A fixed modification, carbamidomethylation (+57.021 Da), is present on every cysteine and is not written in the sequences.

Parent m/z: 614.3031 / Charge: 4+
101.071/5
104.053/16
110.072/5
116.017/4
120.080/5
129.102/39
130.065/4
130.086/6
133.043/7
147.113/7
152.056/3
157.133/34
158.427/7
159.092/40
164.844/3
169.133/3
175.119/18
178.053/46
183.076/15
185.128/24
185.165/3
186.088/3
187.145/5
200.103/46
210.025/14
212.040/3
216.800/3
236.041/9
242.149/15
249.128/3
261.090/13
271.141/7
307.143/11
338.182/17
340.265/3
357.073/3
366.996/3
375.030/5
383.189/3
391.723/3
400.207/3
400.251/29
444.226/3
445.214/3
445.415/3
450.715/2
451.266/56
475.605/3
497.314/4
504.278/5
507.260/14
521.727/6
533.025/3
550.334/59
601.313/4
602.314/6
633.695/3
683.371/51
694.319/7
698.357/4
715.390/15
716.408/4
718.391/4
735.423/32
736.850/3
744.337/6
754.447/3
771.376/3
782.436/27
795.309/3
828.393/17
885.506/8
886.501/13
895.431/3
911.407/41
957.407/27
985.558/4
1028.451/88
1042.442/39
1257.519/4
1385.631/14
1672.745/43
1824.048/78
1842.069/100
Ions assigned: y1 175.12, y2 338.18, y3 451.27, y4 550.33, y6 735.42, y7 895.43, y10 1257.52, y11 1385.63, y13 1672.75, b4 400.25, b5 497.31, b7 683.37, b8 782.44, b8^2 391.72, b13^2 736.85, y6-17 718.39, b14-18^2 771.38, a8 754.45, int(PEGV) 383.19, int(GVWT) 444.23, int(QVLY) 504.28, imm Q 101.07, imm C(cam) 133.04, imm W 159.09
Plausible peptides:
- KASIPEGVWTKCDSCGQVLYR | 99%
Chemical formula: C106H168N30O33S2; Intensity explained: 33%; Backbone bonds with an ion: 13 of 20; Protein: Acetyl-coenzyme A carboxylase carboxyl transferase subunit beta (accD, P0A9Q6); Measured neutral mass: 2453.183 Da; Residues the ladder does not order: K1-I4, E6-G7, W9-T10, C12-D13, G16-Q17

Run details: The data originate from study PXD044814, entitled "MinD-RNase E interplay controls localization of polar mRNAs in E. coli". The sample material stems from Escherichia coli. Sample conditions: strain: chi1488 (minicell-producing); material: minicells (cell poles); extract: anti-GFP pull-down of MS2-GFP-bound RNA, on-bead tryptic digest. The protease used was trypsin. Instrument | Q Exactive Plus. Where isotope peaks gave a fragment's charge, it was converted to its singly charged m/z.